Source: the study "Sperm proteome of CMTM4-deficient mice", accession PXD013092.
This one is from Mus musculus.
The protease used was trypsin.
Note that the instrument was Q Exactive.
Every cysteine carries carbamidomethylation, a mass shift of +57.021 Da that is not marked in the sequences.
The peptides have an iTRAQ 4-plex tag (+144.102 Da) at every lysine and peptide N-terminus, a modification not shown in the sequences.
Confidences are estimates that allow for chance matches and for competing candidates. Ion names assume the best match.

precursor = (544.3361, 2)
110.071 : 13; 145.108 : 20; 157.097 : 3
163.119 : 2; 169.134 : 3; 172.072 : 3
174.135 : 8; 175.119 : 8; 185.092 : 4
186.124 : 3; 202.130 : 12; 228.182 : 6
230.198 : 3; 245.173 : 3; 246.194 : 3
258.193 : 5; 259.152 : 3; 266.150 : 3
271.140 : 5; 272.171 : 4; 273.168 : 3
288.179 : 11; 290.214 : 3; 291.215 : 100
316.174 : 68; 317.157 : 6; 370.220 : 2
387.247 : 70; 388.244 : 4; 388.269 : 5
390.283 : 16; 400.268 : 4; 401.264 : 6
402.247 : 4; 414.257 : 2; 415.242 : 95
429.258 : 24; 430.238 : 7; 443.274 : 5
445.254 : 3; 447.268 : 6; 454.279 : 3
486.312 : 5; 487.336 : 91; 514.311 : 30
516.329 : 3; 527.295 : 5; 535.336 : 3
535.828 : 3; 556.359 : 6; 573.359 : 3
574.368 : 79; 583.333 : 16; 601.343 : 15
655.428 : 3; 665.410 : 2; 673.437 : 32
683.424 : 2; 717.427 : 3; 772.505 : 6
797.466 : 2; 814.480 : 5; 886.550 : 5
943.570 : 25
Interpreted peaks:
y1 291.215
y2 390.283
y3 487.336
y4 574.368
y5 673.437
y6 772.505
y7 886.550
b1 202.130
b2 316.174
b3 415.242
b4 514.311
b5 601.343
b7 797.466
y4-H2O 556.359
y5-H2O 655.428
b5-H2O 583.333
a1 174.135
a2 288.179
a3 387.247
a4 486.312
parent-H2O++ 535.336
parent-NH3++ 535.828
SP-CO internal 157.097
SP internal 185.092
tag ion 145.108
Proposed peptide: GNVVSPVK
Estimated probability: 99%
Modifications: only the fixed ones | Chemical formula: C43[13C]6H86N12[15N]2O13 | Calculated monoisotopic mass: 1086.6641 Da | Error: -5.9 ppm | Cleavages seen: 7 of 7 | Source protein: Pro-cathepsin H (Ctsh, P49935) | Position in protein: 124-131 | Neutral mass: 1086.658 Da | Order taken from the database: none